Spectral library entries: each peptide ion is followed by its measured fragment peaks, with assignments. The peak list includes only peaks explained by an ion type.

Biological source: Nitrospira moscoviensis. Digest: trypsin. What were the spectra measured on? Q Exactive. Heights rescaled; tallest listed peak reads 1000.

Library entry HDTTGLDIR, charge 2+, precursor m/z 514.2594
#1 [86.097,61] "immonium L/I"
#2 [110.071,1000] "immonium H"
#3 [112.087,12] "immonium R-NH3"
#4 [158.092,23] "y1-NH3"
#5 [175.118,159] "y1"
#6 [217.080,10] "internal DT"
#7 [225.099,22] "a2"
#8 [235.081,34] "b2-H2O"
#9 [253.092,420] "b2"
#10 [271.175,43] "y2-NH3"
#11 [288.201,802] "y2"
#12 [354.138,31] "b3"
#13 [386.198,10] "y3-NH3"
#14 [387.186,21] "internal TGLD"
#15 [437.174,10] "b4-H2O"
#16 [505.251,16] "precursor-H2O(2+)"
#17 [573.333,28] "y5"
#18 [674.379,40] "y6"
#19 [722.308,22] "b7-H2O"
#20 [740.316,56] "b7"
#21 [757.411,22] "y7-H2O"
#22 [775.426,146] "y7"
#23 [872.436,14] "y8-H2O"
#24 [890.453,139] "y8"
Match probability: 99%

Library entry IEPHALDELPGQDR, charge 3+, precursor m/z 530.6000
#1 [110.071,55] "immonium H"
#2 [158.091,68] "y1-NH3"
#3 [175.118,468] "y1"
#4 [207.123,72] "internal PH-CO"
#5 [215.138,363] "a2"
#6 [235.118,280] "internal PH"
#7 [243.133,96] "b2"
#8 [286.642,558] "y5(2+)"
#9 [306.155,97] "internal PHA"
#10 [419.238,56] "internal PHAL"
#11 [475.223,401] "y4"
#12 [534.264,151] "internal PHALD"
#13 [548.284,72] "b5"
#14 [555.253,79] "y5-NH3"
#15 [572.276,1000] "y5"
#16 [663.308,161] "internal PHALDE"
#17 [776.388,88] "b7"
#18 [905.430,171] "b8"
Match probability: 99%

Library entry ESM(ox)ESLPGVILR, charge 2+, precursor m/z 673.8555
#1 [102.056,79] "a1"
#2 [155.082,60] "internal PG"
#3 [158.093,61] "y1-NH3"
#4 [175.120,246] "y1"
#5 [183.150,59] "internal LP-CO"
#6 [201.125,73] "internal SL"
#7 [211.144,73] "internal LP"
#8 [254.150,71] "internal PGV"
#9 [277.086,118] "internal M(ox)E"
#10 [288.203,64] "y2"
#11 [346.107,247] "b3-H2O"
#12 [364.117,99] "b3"
#13 [367.235,67] "internal LPGV"
#14 [401.288,97] "y3"
#15 [475.150,71] "b4-H2O"
#16 [654.431,1000] "y6"
#17 [767.516,178] "y7"
#18 [854.548,191] "y8"
#19 [983.589,135] "y9"
Match probability: 99%

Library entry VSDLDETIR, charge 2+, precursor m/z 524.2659
#1 [86.096,750] "immonium L/I"
#2 [102.055,202] "immonium E"
#3 [112.086,394] "immonium R-NH3"
#4 [159.112,958] "a2"
#5 [175.118,1000] "y1"
#6 [187.106,590] "b2"
#7 [215.138,230] "internal TI"
#8 [284.122,271] "b3-H2O"
#9 [288.200,523] "y2"
#10 [302.132,421] "b3"
#11 [389.248,243] "y3"
#12 [518.290,682] "y4"
#13 [633.314,954] "y5"
#14 [746.402,511] "y6"
#15 [861.422,707] "y7"
#16 [948.453,956] "y8"
Match probability: 99%